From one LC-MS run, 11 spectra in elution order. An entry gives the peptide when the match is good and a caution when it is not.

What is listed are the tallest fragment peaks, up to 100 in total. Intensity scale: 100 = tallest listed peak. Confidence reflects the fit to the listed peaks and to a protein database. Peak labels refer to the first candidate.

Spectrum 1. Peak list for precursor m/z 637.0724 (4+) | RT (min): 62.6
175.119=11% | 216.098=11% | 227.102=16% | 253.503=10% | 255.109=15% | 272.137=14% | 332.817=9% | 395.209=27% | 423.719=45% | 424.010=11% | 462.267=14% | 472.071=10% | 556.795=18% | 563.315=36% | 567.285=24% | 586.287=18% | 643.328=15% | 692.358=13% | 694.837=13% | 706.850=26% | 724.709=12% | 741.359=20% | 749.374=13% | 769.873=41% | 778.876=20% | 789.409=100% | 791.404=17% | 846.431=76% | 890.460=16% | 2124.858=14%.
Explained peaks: 175.119 -> y1, 462.267 -> y4, 563.315 -> y5, 692.358 -> y6, 789.409 -> y7, 395.209 -> y7++, 890.460 -> y8, 272.137 -> b2, 556.795 -> b9++, 706.850 -> b11++, 778.876 -> b13++, 586.287 -> b15+++, 255.109 -> b2-NH3, 769.873 -> b13-H2O++, 227.102 -> internal PE
Possible identities:
1. DRPKPVQQYD[Carbamidomethyl]QGSVTPETTVSR, probability 35%
Precursor neutral mass: 2544.260 Da

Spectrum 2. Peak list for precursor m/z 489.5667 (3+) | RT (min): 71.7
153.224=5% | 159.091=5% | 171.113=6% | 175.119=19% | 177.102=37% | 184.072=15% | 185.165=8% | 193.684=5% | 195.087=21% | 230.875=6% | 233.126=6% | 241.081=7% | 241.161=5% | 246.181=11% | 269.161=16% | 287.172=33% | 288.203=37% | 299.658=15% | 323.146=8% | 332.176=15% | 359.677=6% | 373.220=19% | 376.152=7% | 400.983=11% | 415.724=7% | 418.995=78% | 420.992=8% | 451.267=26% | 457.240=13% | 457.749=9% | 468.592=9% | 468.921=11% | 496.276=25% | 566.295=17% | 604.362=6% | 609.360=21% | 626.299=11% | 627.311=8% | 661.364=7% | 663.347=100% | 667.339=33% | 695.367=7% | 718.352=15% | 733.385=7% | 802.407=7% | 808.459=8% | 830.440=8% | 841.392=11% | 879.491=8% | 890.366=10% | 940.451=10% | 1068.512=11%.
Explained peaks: 175.119 -> y1, 288.203 -> y2, 451.267 -> y3, 566.295 -> y4, 667.339 -> y5, 841.392 -> y6, 940.451 -> y7, 1068.512 -> y8, 626.299 -> b6, 177.102 -> a2, 323.146 -> internal GHQ
Possible identities:
1. GFGHQVC[Propionamide]TDYLR, probability 90%
Error: +0.7 ppm; Cleavages seen: 8 of 11; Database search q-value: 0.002; Taxon: Aquifex aeolicus; Precursor neutral mass: 1465.678 Da

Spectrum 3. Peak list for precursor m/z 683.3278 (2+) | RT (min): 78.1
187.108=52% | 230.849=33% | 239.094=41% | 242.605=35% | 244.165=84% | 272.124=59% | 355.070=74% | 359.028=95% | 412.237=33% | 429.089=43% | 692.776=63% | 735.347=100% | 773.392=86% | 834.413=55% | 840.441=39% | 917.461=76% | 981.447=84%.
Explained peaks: 735.347 -> y6, 834.413 -> y7, 981.447 -> y8, 272.124 -> b3, 187.108 -> a2
Possible identities:
1. VDGIM[Oxidation]VGC[Carbamidomethyl]E[Methyl]TVR, probability 35%
Precursor neutral mass: 1364.641 Da

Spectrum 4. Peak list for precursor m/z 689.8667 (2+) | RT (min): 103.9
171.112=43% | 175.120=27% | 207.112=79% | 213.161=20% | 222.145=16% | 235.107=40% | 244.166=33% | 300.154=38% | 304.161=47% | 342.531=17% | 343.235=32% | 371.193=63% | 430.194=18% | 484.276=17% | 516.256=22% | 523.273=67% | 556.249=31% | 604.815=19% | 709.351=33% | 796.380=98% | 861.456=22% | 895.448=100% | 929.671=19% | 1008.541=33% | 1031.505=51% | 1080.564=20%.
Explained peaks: 175.120 -> y1, 523.273 -> y4, 709.351 -> y5, 796.380 -> y6, 895.448 -> y7, 1008.541 -> y8, 604.815 -> y10++, 171.112 -> b2, 300.154 -> b3, 371.193 -> b4, 484.276 -> b5, 213.161 -> internal IV
Possible identities:
1. GLEAIVSWPGH[Carbamidomethyl]R, probability 70%
Precursor neutral mass: 1377.719 Da

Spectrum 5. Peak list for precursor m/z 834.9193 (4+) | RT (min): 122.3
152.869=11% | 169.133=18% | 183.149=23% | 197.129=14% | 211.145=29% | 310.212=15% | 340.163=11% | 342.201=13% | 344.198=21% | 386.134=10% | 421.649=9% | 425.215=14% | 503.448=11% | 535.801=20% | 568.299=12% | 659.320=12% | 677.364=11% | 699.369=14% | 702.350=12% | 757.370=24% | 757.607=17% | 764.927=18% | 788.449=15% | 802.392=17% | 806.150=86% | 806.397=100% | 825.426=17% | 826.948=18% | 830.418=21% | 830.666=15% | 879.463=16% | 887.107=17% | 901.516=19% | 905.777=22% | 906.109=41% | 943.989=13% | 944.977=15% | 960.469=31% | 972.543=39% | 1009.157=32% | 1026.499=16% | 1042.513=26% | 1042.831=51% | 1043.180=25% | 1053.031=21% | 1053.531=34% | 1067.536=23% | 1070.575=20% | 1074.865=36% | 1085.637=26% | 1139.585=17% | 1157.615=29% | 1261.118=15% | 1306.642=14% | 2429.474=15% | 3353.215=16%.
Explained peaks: 1070.575 -> y9, 535.801 -> y9++, 1157.615 -> y10, 879.463 -> y15++, 943.989 -> y16++, 1053.031 -> y18++, 702.350 -> y18+++, 1261.118 -> y22++, 905.777 -> y24+++, 1009.157 -> y26+++, 806.150 -> y28++++, 211.145 -> b2, 310.212 -> b3, 677.364 -> b6, 659.320 -> b12++, 1139.585 -> y10-H2O, 183.149 -> a2, 342.201 -> internal EVL, 344.198 -> internal PVF, 806.397 -> y28++++ M+1, 906.109 -> y24+++ M+1, 1053.531 -> y18++ M+1
Possible identities:
1. IPVFYGHSESISMETEKEISPEEAREVLK isolated at M+2, probability 90%
Cleavages seen: 12 of 28; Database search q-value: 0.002; Taxon: Aquifex aeolicus; Precursor neutral mass: 3335.648 Da (M+2 peak)

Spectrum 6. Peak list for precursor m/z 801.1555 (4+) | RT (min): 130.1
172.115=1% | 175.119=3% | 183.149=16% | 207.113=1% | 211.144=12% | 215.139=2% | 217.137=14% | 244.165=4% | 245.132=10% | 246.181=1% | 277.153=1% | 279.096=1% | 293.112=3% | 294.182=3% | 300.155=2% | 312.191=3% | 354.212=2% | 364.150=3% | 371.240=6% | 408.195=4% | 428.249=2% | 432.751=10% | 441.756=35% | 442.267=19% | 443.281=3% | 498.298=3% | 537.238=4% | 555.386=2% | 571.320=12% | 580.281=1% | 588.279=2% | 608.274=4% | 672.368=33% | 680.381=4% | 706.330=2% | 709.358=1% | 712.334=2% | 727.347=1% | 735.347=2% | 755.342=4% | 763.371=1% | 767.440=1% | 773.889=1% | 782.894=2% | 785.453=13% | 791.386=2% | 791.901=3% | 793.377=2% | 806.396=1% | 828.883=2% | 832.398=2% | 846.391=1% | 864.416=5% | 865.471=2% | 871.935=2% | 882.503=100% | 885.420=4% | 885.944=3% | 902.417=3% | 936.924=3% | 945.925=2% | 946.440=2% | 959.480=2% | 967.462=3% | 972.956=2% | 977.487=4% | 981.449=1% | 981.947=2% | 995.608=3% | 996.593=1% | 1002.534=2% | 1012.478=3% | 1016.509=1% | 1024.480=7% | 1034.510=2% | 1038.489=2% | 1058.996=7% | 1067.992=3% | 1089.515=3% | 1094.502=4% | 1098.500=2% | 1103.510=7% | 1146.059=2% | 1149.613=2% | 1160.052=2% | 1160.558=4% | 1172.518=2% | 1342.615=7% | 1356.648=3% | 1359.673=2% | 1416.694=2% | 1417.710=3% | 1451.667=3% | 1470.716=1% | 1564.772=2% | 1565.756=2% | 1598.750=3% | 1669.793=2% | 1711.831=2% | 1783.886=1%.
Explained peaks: 175.119 -> y1, 371.240 -> y3, 571.320 -> y5, 672.368 -> y6, 785.453 -> y7, 882.503 -> y8, 441.756 -> y8++, 498.298 -> y9++, 245.132 -> b2, 408.195 -> b3, 537.238 -> b4, 608.274 -> b5, 755.342 -> b6, 1012.478 -> b8, 1172.518 -> b9, 1342.615 -> b11, 1470.716 -> b12, 828.883 -> b14++, 1024.480 -> b17++, 1067.992 -> b18++, 712.334 -> b18+++, 1103.510 -> b19++, 1160.052 -> b20++, 354.212 -> y3-NH3, 767.440 -> y7-H2O, 865.471 -> y8-NH3, 432.751 -> y8-H2O++, 727.347 -> b12-NH3++, 1058.996 -> b18-H2O++, 1094.502 -> b19-H2O++, 217.137 -> a2, 580.281 -> a5, 183.149 -> internal LP-CO, 211.144 -> internal LP, 215.139 -> internal LT, 277.153 -> internal LY, 279.096 -> internal YD, 293.112 -> internal YE, 294.182 -> internal PLT-H2O, 300.155 -> internal GEI, 312.191 -> internal PLT, 364.150 -> internal YEA, 428.249 -> internal IKGE, 1160.558 -> b20++ M+1
Possible identities:
1. MLYEAFKEC[Carbamidomethyl]GIKGEIYDSALPLTEAPVR isolated at M+1, probability 99%
Cleavages seen: 19 of 27; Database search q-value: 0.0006; Taxon: Aquifex aeolicus; Precursor neutral mass: 3200.593 Da (M+1 peak)

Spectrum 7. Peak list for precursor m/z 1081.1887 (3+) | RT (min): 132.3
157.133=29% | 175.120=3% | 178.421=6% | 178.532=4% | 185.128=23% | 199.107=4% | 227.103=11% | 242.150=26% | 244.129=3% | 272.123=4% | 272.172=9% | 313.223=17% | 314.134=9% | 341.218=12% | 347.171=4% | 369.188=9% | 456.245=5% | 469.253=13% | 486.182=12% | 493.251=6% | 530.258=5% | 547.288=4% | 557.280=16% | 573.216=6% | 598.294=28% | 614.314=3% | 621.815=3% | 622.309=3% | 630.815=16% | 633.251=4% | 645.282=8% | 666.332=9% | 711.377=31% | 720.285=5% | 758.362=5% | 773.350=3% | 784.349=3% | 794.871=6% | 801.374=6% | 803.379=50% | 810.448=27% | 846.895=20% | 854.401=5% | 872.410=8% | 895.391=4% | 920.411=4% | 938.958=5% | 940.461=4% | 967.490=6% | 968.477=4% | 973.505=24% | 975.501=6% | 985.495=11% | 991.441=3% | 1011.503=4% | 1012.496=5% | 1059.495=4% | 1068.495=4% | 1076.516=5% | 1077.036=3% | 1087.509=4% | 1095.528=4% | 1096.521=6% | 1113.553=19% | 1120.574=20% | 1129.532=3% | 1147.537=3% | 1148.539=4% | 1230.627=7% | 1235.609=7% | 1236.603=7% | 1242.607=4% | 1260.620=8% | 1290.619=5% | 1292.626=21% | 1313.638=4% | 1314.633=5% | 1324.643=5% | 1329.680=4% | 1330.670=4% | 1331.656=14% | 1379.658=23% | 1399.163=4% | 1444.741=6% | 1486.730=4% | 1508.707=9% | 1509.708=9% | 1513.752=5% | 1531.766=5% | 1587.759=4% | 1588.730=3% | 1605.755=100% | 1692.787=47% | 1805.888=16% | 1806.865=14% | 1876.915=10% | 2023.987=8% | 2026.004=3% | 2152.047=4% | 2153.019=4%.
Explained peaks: 175.120 -> y1, 272.172 -> y2, 1314.633 -> y23++, 185.128 -> b2, 242.150 -> b3, 341.218 -> b4, 456.245 -> b5, 614.314 -> b7, 758.362 -> b9, 872.410 -> b10, 985.495 -> b11, 1113.553 -> b12, 1260.620 -> b13, 1331.656 -> b14, 1444.741 -> b15, 1531.766 -> b16, 369.188 -> y3-NH3, 846.895 -> y14-H2O++, 854.401 -> b10-H2O, 967.490 -> b11-H2O, 1096.521 -> b12-NH3, 1313.638 -> b14-H2O, 1513.752 -> b16-H2O, 157.133 -> a2, 313.223 -> a4, 272.123 -> internal GVD, 314.134 -> internal SPE, 347.171 -> internal QFA, 486.182 -> internal PESGD, 633.251 -> internal PESGDF
Possible identities:
1. AIGVDTGGSNIQFALSPESGDFYVIEM[Carbamidomethyl]NPR, probability 35%
2. AIGVDTGGSNIQFALSPESGD[Carbamidomethyl]FYVIEMNPR, probability 15%
3. AIGVDTGGSNIQFALSPESGDFYVIE[Carbamidomethyl]MNPR, probability 15%
4. AIGVDTGGSNIQFALSPE[Carbamidomethyl]SGDFYVIEMNPR, probability 5%
Precursor neutral mass: 3240.544 Da

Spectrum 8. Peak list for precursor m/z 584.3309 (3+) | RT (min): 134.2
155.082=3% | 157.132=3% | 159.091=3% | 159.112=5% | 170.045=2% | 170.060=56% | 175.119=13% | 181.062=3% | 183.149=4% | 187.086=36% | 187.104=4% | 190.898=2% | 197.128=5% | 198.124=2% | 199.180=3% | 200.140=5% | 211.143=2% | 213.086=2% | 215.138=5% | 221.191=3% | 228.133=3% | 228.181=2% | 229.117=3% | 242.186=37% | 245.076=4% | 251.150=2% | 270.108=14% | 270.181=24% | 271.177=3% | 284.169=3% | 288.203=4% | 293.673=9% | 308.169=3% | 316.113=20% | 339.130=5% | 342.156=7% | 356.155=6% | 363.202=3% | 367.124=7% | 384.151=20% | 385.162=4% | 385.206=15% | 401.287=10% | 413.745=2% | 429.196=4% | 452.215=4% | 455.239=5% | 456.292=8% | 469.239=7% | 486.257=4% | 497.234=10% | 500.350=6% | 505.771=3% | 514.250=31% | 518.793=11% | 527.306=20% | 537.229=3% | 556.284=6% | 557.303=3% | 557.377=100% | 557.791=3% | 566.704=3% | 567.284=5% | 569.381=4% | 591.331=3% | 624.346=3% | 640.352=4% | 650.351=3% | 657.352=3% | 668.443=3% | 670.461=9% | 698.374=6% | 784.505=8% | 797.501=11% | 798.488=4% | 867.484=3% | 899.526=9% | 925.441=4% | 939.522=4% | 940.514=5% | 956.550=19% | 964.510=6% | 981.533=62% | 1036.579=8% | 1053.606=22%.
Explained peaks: 175.119 -> y1, 288.203 -> y2, 401.287 -> y3, 500.350 -> y4, 557.377 -> y5, 670.461 -> y6, 784.505 -> y7, 899.526 -> y8, 956.550 -> y9, 1053.606 -> y10, 527.306 -> y10++, 270.181 -> b2, 385.206 -> b3, 514.250 -> b4, 698.374 -> b6, 271.177 -> y2-NH3, 939.522 -> y9-NH3, 1036.579 -> y10-NH3, 518.793 -> y10-NH3++, 242.186 -> a2, 486.257 -> a4, 155.082 -> internal PG, 183.149 -> internal LP-CO, 200.140 -> internal NI-CO, 211.143 -> internal LP, 228.133 -> internal NI, 229.117 -> internal LD, 245.076 -> internal DE, 270.108 -> internal PGD, 316.113 -> internal DEA, 384.151 -> internal PGDN, 429.196 -> internal LDEA, 497.234 -> internal PGDNI
Possible identities:
1. [Carbamidomethyl]-VLDEALPGDNIGVLLR, probability 65%
Precursor neutral mass: 1749.971 Da

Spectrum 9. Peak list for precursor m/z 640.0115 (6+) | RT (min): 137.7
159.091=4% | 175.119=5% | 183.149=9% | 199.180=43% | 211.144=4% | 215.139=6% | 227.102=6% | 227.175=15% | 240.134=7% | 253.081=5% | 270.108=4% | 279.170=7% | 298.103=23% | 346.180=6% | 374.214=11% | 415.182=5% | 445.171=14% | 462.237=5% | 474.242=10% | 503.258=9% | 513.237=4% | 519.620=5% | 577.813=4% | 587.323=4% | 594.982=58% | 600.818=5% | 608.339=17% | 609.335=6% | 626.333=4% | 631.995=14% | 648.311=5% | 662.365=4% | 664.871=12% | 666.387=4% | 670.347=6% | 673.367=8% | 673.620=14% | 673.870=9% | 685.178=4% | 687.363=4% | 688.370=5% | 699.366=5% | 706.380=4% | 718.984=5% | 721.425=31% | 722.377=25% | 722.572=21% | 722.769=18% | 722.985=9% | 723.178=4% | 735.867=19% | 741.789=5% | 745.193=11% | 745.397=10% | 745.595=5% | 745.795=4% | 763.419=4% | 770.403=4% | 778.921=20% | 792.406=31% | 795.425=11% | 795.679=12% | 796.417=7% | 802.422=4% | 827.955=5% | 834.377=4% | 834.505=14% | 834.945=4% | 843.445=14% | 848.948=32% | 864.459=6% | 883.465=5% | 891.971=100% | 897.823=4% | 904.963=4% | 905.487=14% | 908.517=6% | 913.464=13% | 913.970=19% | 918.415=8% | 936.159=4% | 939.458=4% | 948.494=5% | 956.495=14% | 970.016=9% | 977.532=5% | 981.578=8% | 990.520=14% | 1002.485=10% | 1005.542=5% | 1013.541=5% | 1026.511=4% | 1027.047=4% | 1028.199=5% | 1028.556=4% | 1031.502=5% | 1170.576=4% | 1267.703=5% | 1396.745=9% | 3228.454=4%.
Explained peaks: 175.119 -> y1, 374.214 -> y4, 503.258 -> y5, 600.818 -> y11++, 664.871 -> y12++, 722.377 -> y13++, 778.921 -> y14++, 519.620 -> y14+++, 843.445 -> y15++, 891.971 -> y16++, 594.982 -> y16+++, 956.495 -> y17++, 227.175 -> b2, 848.948 -> b15++, 905.487 -> b16++, 670.347 -> y7-NH3, 770.403 -> y14-NH3++, 883.465 -> y16-NH3++, 1396.745 -> b12-NH3, 199.180 -> a2, 415.182 -> internal LGDE
Possible identities:
1. ILGDEKPIYDIRPADLLEPELDKIRDEAIEAGAR isolated at M+1, probability 90%
Cleavages seen: 13 of 33; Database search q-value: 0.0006; Taxon: Aquifex aeolicus; Precursor neutral mass: 3834.025 Da (M+1 peak)

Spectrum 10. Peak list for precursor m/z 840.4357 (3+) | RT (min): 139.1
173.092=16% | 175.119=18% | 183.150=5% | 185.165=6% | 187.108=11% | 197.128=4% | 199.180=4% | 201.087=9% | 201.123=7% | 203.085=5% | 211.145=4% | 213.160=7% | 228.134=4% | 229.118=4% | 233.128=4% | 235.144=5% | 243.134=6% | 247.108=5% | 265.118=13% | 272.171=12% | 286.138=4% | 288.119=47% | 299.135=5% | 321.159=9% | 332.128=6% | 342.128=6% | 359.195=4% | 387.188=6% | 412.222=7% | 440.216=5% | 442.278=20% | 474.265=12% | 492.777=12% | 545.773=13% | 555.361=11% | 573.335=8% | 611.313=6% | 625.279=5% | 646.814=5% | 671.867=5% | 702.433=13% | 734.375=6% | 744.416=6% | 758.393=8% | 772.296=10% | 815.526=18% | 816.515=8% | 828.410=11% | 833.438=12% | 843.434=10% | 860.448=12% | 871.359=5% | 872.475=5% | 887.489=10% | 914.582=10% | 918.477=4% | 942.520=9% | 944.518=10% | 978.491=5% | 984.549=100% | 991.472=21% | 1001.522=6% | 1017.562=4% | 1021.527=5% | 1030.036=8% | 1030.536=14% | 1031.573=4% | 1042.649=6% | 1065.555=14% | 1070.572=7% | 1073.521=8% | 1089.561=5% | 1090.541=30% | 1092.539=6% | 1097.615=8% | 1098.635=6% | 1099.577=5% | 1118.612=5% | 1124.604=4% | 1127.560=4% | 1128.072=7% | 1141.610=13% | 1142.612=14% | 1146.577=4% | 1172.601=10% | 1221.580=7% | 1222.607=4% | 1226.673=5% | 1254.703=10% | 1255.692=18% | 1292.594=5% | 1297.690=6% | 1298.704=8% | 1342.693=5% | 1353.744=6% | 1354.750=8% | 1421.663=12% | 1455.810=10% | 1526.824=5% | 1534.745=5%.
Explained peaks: 175.119 -> y1, 474.265 -> y4, 573.335 -> y5, 887.489 -> y8, 984.549 -> y9, 492.777 -> y9++, 1226.673 -> y11, 828.410 -> b8, 991.472 -> b9, 1090.541 -> b10, 545.773 -> b10++, 1221.580 -> b11, 646.814 -> b12++, 1421.663 -> b13, 1534.745 -> b14, 1073.521 -> b10-NH3, 286.138 -> internal N[Deamidated]GL, 299.135 -> internal PSN, 332.128 -> internal MAE, 412.222 -> internal LPSN
Possible identities:
1. KGEN[Deamidated]GLEVYVMAELPSNIVLADR isolated at M+1, probability 90%
Cleavages seen: 11 of 22; Taxon: Aquifex aeolicus; Precursor neutral mass: 2518.285 Da (M+1 peak)

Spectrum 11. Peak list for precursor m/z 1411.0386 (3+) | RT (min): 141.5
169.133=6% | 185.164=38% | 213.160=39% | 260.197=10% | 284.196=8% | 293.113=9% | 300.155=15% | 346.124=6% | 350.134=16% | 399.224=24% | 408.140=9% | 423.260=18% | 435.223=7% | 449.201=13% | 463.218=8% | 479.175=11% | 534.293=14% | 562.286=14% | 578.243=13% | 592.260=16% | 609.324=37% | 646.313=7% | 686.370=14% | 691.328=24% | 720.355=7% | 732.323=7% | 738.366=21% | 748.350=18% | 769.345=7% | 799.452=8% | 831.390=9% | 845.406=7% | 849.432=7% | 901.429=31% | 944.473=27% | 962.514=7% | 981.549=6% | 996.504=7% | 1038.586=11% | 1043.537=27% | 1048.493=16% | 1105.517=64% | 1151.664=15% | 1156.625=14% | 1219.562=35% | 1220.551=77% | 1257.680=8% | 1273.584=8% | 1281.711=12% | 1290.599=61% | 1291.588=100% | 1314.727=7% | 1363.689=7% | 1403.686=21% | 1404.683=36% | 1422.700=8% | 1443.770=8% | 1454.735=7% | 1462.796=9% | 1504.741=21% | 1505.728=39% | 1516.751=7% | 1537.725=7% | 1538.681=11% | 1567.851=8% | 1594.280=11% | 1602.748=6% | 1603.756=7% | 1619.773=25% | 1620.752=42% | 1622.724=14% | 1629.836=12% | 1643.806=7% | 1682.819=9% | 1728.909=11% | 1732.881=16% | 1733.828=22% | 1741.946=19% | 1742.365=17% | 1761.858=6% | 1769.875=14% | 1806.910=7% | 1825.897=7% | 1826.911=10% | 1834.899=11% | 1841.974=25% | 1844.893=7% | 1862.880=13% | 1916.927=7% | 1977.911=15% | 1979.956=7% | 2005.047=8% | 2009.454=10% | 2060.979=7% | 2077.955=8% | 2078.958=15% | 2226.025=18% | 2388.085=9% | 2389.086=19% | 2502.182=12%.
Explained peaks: 260.197 -> y2, 423.260 -> y3, 609.324 -> y5, 738.366 -> y6, 901.429 -> y7, 1048.493 -> y8, 1105.517 -> y9, 1220.551 -> y10, 1291.588 -> y11, 1404.683 -> y12, 1505.728 -> y13, 1620.752 -> y14, 1733.828 -> y15, 1862.880 -> y16, 1977.911 -> y17, 2078.958 -> y18, 2226.025 -> y19, 2389.086 -> y20, 2502.182 -> y21, 1422.700 -> y24++, 1537.725 -> y26++, 1594.280 -> y27++, 1643.806 -> y28++, 1834.899 -> y32++, 2009.454 -> y35++, 213.160 -> b2, 284.196 -> b3, 399.224 -> b4, 562.286 -> b5, 691.328 -> b6, 748.350 -> b7, 845.406 -> b8, 944.473 -> b9, 1043.537 -> b10, 1156.625 -> b11, 1257.680 -> b12, 1629.836 -> b15, 1728.909 -> b16, 1841.974 -> b17, 2005.047 -> b18, 534.293 -> y4-H2O, 720.355 -> y6-H2O, 1273.584 -> y11-H2O, 1602.748 -> y14-H2O, 1732.881 -> y30-H2O++, 1761.858 -> y31-NH3++, 1825.897 -> y32-H2O++, 185.164 -> a2, 293.113 -> internal YE, 300.155 -> internal LAD, 346.124 -> internal TED, 350.134 -> internal ADY, 408.140 -> internal DYE, 463.218 -> internal LADY, 479.175 -> internal ADYE, 1603.756 -> y14-H2O M+1
Possible identities:
1. VLADYEGPVVITEDKVIYFTDELDTLAN[Deamidated]GFYEGEYIK isolated at M+1, probability 90%
Cleavages seen: 32 of 36; Taxon: Aquifex aeolicus; Precursor neutral mass: 4230.094 Da (M+1 peak)

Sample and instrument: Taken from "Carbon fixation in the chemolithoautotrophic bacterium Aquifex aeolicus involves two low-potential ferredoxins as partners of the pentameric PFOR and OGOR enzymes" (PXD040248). Species: Aquifex aeolicus. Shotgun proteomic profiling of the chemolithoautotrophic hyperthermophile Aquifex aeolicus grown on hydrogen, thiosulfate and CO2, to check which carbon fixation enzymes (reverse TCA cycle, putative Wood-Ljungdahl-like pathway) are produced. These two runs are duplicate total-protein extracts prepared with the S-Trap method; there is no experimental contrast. Digestion protease: trypsin. Instrument: Q Exactive, HCD.